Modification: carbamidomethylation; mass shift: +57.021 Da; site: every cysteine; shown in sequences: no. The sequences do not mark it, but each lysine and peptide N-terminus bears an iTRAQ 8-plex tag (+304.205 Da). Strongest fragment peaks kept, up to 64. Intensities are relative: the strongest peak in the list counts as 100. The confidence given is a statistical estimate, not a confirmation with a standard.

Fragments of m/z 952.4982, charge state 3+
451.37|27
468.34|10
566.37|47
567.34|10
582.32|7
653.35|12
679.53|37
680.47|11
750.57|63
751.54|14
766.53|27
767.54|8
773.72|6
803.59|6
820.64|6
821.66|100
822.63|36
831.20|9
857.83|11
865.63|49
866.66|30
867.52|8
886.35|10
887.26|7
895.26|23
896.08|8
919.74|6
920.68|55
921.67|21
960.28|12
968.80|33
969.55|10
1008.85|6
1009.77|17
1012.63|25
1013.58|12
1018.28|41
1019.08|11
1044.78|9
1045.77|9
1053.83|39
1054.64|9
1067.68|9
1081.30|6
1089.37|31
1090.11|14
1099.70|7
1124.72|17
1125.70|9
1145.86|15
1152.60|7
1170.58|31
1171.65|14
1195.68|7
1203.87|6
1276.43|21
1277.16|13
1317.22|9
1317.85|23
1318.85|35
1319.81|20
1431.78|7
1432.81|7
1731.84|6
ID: YNALVM(ox)SAFNNDAGFVAALDK, 99%
Modified residues: oxidation on M6
Calculated monoisotopic mass: 2854.4785 Da
From protein: Cullin-1 (Cul1, A0A8I5Y0H0)
Precursor neutral mass: 2854.473 Da
Stretches of unproven order: none
Peak identities: y_1 451.37 | b_1 468.34 | y_2 566.37 | y_2 M+1 567.34 | b_2 582.32 | b_3 653.35 | y_3 679.53 | y_3 M+1 680.47 | y_4 750.57 | y_4 M+1 751.54 | b_4 766.53 | b_4 M+1 767.54 | b_11 2+ 773.72 | y_5-H2O 803.59 | y_5 821.66 | y_5 M+1 822.63 | b_12 2+ 831.20 | b_5 865.63 | b_14 2+ 895.26 | y_6 920.68 | y_6 M+1 921.67 | b_15 2+ 968.80 | b_6 1012.63 | b_6 M+1 1013.58 | b_16 2+ 1018.28 | b_17-H2O 2+ 1044.78 | b_17 2+ 1053.83 | y_7 1067.68 | b_18 2+ 1089.37 | b_7 1099.70 | y_8 1124.72 | y_8 M+1 1125.70 | b_19 2+ 1145.86 | b_8-H2O 1152.60 | b_8 1170.58 | b_8 M+1 1171.65 | y_9 1195.68 | b_9 1317.85 | b_10 1431.78 | b_10 M+1 1432.81 | b_13 1731.84

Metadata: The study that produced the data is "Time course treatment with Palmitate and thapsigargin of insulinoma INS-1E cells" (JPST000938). Sample: Rattus rattus. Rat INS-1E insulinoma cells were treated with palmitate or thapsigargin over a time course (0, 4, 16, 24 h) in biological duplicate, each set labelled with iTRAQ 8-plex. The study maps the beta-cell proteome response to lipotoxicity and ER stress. Recorded for this sample: material: INS-1E insulinoma cells; strain: INS-1E. The proteins had been digested by trypsin. Recorded with CID fragmentation (instrument: LTQ Orbitrap Velos). Fragment m/z values are accurate only to about 0.5.